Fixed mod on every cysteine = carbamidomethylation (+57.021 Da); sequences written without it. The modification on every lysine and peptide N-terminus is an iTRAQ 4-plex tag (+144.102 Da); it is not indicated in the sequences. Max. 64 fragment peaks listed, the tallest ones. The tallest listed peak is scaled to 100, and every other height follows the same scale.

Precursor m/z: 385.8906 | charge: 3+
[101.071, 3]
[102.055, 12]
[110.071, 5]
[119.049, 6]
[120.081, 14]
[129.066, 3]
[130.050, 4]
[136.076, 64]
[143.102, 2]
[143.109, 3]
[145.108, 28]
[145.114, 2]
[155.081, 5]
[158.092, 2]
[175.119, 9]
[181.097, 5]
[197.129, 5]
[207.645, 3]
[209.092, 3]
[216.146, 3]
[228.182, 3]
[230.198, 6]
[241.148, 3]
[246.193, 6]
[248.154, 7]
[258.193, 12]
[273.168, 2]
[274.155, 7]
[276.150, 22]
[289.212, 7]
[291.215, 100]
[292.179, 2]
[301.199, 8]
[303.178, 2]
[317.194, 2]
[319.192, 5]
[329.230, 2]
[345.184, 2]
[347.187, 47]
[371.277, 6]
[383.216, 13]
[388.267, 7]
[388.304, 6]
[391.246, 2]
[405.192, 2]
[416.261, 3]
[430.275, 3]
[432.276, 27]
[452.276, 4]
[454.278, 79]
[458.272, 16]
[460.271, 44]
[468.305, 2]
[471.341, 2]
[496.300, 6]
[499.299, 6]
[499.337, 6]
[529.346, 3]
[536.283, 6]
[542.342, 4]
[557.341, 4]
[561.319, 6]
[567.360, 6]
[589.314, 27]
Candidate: MALEIYK 90%
Mods: only the fixed ones
Elemental formula: C48[13C]6H90N10[15N]2O13S
Precursor mass error: -9.8 ppm
Matched intensity: 66%
Measured neutral mass: 1154.650 Da
Fragment matches:
mz,ion
102.055,imm. E
136.076,imm. Y
145.108,whole tag
248.154,a1
276.150,b1
291.215,y1
319.192,a2
347.187,b2
432.276,a3
454.278,y2
460.271,b3
561.319,a4
567.360,y3
589.314,b4

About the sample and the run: The sample was prepared from Mus musculus. Sample details: material: sperm; itraq mix: Cmtm4 knockout and wild type. Digested with trypsin. Instrument for these spectra: Q Exactive.